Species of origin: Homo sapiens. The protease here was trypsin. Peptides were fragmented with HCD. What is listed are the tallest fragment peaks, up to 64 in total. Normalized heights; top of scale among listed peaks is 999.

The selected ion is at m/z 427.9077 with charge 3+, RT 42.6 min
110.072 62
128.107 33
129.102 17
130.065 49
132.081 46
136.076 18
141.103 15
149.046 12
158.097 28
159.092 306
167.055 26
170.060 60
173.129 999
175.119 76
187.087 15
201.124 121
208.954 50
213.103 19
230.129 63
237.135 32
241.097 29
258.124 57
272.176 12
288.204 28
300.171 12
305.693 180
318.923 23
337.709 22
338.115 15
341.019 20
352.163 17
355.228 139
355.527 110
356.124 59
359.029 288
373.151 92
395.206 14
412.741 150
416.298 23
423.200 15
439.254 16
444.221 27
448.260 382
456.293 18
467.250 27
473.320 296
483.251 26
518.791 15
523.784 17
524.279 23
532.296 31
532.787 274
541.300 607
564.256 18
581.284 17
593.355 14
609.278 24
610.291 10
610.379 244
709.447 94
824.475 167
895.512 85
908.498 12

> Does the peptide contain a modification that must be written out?
No.

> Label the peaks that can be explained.
175.12 [y1 +R] | 288.20 [y2 +L] | 416.30 [y3 +K] | 473.32 [y4 +G] | 610.38 [y5 +H] | 305.69 [y5^2] | 709.45 [y6 +V] | 355.23 [y6^2] | 824.48 [y7 +D] | 412.74 [y7^2] | 895.51 [y8 +A] | 448.26 [y8^2] | 541.30 [y9^2 +W] | 201.12 [b2 +SL] | 456.29 [y4-17] | 593.36 [y5-17] | 439.25 [y8-18^2] | 532.30 [y9-18^2] | 532.79 [y9-17^2] | 173.13 [a2] | 230.13 [internal WA-28] | 237.14 [internal VH] | 258.12 [internal WA] | 272.18 [internal LW-28] | 300.17 [internal LW] | 352.16 [internal DVH] | 373.15 [internal WAD] | 423.20 [internal ADVH] | 110.07 [Imm-H] | 159.09 [Imm-W]

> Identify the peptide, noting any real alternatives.
SLWADVHGKLR - almost certain

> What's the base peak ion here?
The ion a2 accounts for m/z 173.129: the first 2 residues (SL), charge 1+, minus CO.